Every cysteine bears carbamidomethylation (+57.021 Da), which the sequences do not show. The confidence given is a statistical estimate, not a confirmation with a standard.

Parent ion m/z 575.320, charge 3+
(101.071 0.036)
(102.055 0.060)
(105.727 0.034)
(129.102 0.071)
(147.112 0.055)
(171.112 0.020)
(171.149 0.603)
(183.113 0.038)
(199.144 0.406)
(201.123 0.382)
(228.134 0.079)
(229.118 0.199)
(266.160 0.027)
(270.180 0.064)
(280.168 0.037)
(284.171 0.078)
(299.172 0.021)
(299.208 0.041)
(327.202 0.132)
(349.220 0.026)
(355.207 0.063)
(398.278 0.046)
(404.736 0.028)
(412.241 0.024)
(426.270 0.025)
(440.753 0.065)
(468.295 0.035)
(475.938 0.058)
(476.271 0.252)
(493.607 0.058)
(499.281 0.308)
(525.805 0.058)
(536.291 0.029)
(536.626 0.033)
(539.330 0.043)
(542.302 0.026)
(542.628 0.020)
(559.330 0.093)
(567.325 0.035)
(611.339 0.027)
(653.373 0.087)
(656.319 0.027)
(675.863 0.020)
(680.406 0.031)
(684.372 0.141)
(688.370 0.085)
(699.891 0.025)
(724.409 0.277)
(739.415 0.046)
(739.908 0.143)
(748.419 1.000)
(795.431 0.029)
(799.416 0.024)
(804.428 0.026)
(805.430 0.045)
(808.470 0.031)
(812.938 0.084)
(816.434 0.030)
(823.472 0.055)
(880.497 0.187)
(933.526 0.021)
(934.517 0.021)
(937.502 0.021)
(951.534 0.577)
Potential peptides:
1. VEPLRAELQEGARQK (0.99)
Modified residues: none; Monoisotopic mass: 1722.9377 Da; Explained intensity: 41%; Bond coverage: 8 of 14; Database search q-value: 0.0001; From protein: Apolipoprotein A-I (APOA1, P02647); Position in protein: 143-157; Measured neutral mass: 1722.938 Da
Peak assignments:
y13++	748.419
a2	201.123
y13+++	499.281
b2	229.118
y13-NH3++	739.908
y5	559.330
y6	688.370
y14++	812.938
y1-H2O	129.102
imm(E)	102.055
y1	147.112
y13-H2O++	739.415
y5++	280.168
imm(Q)	101.071
internal PLRAE	567.325
internal PLRAEL	680.406
y7	816.434
b7	795.431
y14-NH3++	804.428
y5-NH3	542.302
y12++	699.891
Apparently also in the isolation window: VVAGVANALAHK, charge 2, m/z 575.34; its peaks: b2 199.144, b3 270.180, y2 284.171, b4 327.202, y3 355.207, b5 426.270, y4 468.295, y5 539.330, y6 653.373, y7 724.409, y8 823.472, y9 880.497, y10 951.534

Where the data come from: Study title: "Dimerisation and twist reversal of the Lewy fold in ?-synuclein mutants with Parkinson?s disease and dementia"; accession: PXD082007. The sample is from Homo sapiens. Recorded for this sample: material: brain; extract: sarkosyl-insoluble fraction; method: label-free LC-MS/MS, Q Exactive Plus. Digestion: trypsin. The peptide ions were fragmented by HCD.